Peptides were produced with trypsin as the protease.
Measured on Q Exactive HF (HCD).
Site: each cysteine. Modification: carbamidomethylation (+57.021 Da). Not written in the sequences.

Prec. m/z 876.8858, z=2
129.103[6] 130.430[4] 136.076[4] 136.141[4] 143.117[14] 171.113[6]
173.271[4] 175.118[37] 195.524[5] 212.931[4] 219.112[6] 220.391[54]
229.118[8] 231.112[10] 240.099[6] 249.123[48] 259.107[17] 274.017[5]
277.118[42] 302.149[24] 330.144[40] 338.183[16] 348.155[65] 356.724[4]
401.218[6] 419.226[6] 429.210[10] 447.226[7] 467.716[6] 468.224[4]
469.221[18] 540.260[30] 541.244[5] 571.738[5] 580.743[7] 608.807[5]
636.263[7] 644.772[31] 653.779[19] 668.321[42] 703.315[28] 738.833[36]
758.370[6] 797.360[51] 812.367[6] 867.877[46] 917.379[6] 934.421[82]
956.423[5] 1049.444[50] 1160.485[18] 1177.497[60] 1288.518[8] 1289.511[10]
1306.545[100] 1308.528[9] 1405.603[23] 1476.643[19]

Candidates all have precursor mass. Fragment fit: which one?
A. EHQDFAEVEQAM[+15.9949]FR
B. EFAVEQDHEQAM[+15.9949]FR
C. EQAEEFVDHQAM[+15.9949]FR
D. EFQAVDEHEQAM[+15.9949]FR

Choice B (EFAVEQDHEQAM[+15.9949]FR).

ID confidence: almost certain, 99%
Marked peaks: 175.118 (y1), 469.221 (y3), 540.260 (y4), 668.321 (y5), 797.360 (y6), 934.421 (y7), 467.716 (y7²⁺), 1049.444 (y8), 1177.497 (y9), 1306.545 (y10), 653.779 (y10²⁺), 1405.603 (y11), 703.315 (y11²⁺), 1476.643 (y12), 738.833 (y12²⁺), 812.367 (y13²⁺), 277.118 (b2), 348.155 (b3), 447.226 (b4), 956.423 (b8), 917.379 (y7-NH3), 1160.485 (y9-NH3), 580.743 (y9-NH3²⁺), 1288.518 (y10-H2O), 1289.511 (y10-NH3), 644.772 (y10-H2O²⁺), 259.107 (b2-H2O), 330.144 (b3-H2O), 429.210 (b4-H2O), 249.123 (a2), 419.226 (a4), 867.877 (prec-H2O²⁺), 143.117 (internal-AV-CO), 171.113 (internal-AV), 219.112 (internal-FA), 229.118 (internal-VE)